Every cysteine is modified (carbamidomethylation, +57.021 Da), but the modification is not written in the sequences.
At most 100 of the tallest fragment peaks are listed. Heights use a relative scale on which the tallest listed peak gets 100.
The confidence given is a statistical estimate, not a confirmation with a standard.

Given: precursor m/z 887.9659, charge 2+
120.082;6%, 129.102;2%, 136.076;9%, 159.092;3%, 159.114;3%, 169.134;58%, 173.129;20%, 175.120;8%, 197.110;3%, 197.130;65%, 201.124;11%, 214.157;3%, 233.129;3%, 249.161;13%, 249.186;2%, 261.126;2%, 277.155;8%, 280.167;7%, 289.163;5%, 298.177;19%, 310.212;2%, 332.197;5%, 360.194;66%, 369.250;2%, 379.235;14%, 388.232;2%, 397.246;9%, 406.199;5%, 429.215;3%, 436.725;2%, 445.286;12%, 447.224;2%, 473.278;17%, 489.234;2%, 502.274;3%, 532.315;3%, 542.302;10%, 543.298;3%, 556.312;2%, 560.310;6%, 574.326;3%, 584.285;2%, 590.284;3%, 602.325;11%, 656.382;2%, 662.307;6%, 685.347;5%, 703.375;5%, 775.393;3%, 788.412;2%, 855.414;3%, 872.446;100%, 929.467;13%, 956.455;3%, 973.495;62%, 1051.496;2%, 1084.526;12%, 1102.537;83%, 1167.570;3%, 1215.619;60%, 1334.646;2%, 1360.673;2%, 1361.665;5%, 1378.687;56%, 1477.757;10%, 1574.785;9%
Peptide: SLPVYIETPICNVNR, very strong
Modifications: only the fixed ones
Elemental formula: C78H127N21O24S
Calculated monoisotopic mass: 1773.9084 Da
Precursor error: +5.0 ppm
Share of listed intensity explained: 88%
Cleavages seen: 13 of 14
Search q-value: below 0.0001
Labelled peaks: [(175.120, "y1+"), (289.163, "y2+"), (388.232, "y3+"), (502.274, "y4+"), (662.307, "y5+"), (775.393, "y6+"), (872.446, "y7+"), (436.725, "y7++"), (973.495, "y8+"), (1102.537, "y9+"), (1215.619, "y10+"), (1378.687, "y11+"), (1477.757, "y12+"), (201.124, "b2+"), (298.177, "b3+"), (397.246, "b4+"), (560.310, "b5+"), (855.414, "y7-NH3+"), (1084.526, "y9-H2O+"), (1360.673, "y11-H2O+"), (1361.665, "y11-NH3+"), (280.167, "b3-H2O+"), (379.235, "b4-H2O+"), (542.302, "b5-H2O+"), (173.129, "a2+"), (369.250, "a4+"), (532.315, "a5+"), (169.134, "internal PV-CO"), (197.130, "internal PV"), (249.161, "internal YI-CO"), (277.155, "internal YI"), (310.212, "internal LPV"), (360.194, "internal PVY"), (406.199, "internal YIE"), (473.278, "internal LPVY"), (584.285, "internal PICNV"), (602.325, "internal PVYIE"), (136.076, "immonium Y")]

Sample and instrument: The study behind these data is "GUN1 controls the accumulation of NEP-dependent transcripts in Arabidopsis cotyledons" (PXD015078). Species: Arabidopsis thaliana. The peptides result from digestion with trypsin. Instrument of acquisition: Q Exactive.